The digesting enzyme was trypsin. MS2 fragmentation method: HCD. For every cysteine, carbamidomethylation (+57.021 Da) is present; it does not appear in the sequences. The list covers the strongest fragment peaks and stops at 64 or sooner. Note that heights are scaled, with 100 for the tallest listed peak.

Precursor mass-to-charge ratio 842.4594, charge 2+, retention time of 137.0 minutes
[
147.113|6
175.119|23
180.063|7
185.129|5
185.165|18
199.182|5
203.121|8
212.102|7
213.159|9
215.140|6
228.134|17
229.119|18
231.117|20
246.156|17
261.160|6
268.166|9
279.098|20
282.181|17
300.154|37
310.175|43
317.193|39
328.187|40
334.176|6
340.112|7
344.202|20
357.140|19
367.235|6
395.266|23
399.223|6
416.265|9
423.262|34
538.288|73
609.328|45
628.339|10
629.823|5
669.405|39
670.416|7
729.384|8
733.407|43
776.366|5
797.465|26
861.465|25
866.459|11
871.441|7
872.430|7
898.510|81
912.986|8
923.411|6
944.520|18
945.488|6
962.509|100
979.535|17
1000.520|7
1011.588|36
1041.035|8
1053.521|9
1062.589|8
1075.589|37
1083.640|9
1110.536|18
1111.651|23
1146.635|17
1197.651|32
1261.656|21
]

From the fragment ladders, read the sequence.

The neutral mass of the precursor (m/z 842.4594, 2+) is 1682.904 Da.

y ladder from the C-terminus, baseline water + proton = 19.018:
y1 175.119: +156.101 = R
y2 246.156: +71.037 = A
y3 317.193: +71.037 = A
y4 416.265: +99.072 = V
y ion 733.407: +317.142 = residues left unassigned
y ion 861.465: +128.058 = Q
y ion 962.509: +101.044 = T
y ion 1075.589: +113.080 = L/I
y ion 1146.635: +71.046 = A
y ion 1261.656: +115.021 = D
From the final y ion to the whole peptide (MH+): 422.26 = residues left unassigned

Start at 1.007 (a proton) and follow the b series from the N-terminus:
b ion 310.175: +309.168 = residues left unassigned
b ion 423.262: +113.087 = L/I
b ion 538.288: +115.026 = D
b ion 609.328: +71.040 = A

The steps fix <309.168>LDALTQ<317.142>VAAR, where a mass stands for residues that they leave open. L stands for leucine or isoleucine, which have the same mass.

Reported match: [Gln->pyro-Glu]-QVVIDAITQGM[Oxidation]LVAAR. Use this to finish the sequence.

[Gln->pyro-Glu]-QVV weighs 309.169, for the gap of 309.168.
GM[Oxidation]L weighs 317.141, for the gap of 317.142.
Whole peptide: calculated 1682.903 Da, measured 1682.904.

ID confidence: 99%
Peak annotations: 175.119 [y_1], 185.129 [AI internal], 185.165 [VI-CO internal], 213.159 [VI internal], 215.140 [IT internal], 229.119 [ID internal], 246.156 [y_2], 282.181 [a_3], 300.154 [IDA internal], 310.175 [b_3], 317.193 [y_3], 328.187 [VID internal], 395.266 [a_4], 399.223 [VIDA internal], 416.265 [y_4], 423.262 [b_4], 538.288 [b_5], 609.328 [b_6], 669.405 [y_7-CH4SO], 733.407 [y_7], 797.465 [y_8-CH4SO], 861.465 [y_8], 898.510 [y_9-CH4SO], 945.488 [y_9-NH3], 962.509 [y_9], 1075.589 [y_10], 1146.635 [y_11], 1261.656 [y_12]